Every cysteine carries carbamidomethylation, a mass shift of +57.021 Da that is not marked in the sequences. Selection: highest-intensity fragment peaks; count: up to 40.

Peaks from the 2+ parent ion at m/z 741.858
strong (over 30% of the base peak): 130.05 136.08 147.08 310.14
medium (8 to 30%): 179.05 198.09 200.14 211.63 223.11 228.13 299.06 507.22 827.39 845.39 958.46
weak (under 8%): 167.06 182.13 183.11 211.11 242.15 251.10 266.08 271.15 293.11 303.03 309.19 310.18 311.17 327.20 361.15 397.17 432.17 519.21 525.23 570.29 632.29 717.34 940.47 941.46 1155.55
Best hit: QVVSSSEQLQSYQ
Match confidence: 99%
Not ruled out: nothing close
Modifications: none | Formula: C62H99N17O25 | Neutral mass: 1481.701 Da | Specificity: one end was not made by the enzyme | Order not shown by the fragments: Q1-V2, S4-E7
What each peak is: {"y1-NH3": 130.05, "immonium Y": 136.08, "y1": 147.08, "a2": 200.14, "b2-NH3": 211.11, "internal-SY-CO": 223.11, "b2": 228.13, "internal-QL": 242.15, "internal-SY": 251.10, "y2-NH3": 293.11, "b3-H2O": 309.19, "y2": 310.14, "b3-NH3": 310.18, "b3": 327.20, "y3": 397.17, "internal-SSEQ": 432.17, "y4-H2O": 507.22, "y4": 525.23, "b6-H2O": 570.29, "b7": 717.34, "b8-H2O": 827.39, "b8": 845.39, "b9-H2O": 940.47, "b9-NH3": 941.46, "b11-H2O": 1155.55}

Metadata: Sample conditions: organism: soil microbial community; material: topsoil (0-10 cm, composite); extract: SDS boiling extraction, in-gel tryptic digest. The protein sample was treated with trypsin for digestion. Spectra were acquired by HCD fragmentation; the instrument was Q Exactive.